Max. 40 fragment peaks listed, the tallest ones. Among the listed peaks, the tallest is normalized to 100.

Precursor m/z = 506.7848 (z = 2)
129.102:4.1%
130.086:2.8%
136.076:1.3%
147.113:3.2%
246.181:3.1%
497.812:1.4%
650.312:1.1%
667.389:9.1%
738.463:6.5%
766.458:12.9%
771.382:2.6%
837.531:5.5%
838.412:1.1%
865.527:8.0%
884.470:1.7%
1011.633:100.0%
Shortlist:
1. KIADMGHLK, probability 90%
Mods: none
Chemical formula: C44H77N13O12S
Matched intensity: 9%
Protein match: Proliferating cell nuclear antigen (PCNA, P12004)
Residues: 240-248
Fragment annotation: 129.102 y1-H2O+ | 147.113 y1+ | 130.086 y1-NH3+ | 771.382 y7+ | 884.470 y8+

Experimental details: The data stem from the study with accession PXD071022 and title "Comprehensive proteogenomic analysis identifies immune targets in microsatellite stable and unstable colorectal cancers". Material from Homo sapiens was analysed. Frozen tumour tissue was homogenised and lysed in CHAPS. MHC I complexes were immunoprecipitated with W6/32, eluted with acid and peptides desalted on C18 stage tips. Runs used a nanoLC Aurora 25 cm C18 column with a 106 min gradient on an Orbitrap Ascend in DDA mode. Experimental condition: material: primary tumor tissue (colon); clinical group: colorectal adenocarcinoma; extract: HLA class I peptides (W6/32 immunoprecipitation). Peptides analyzed as is, no protease digest. Which instrument? Orbitrap Ascend.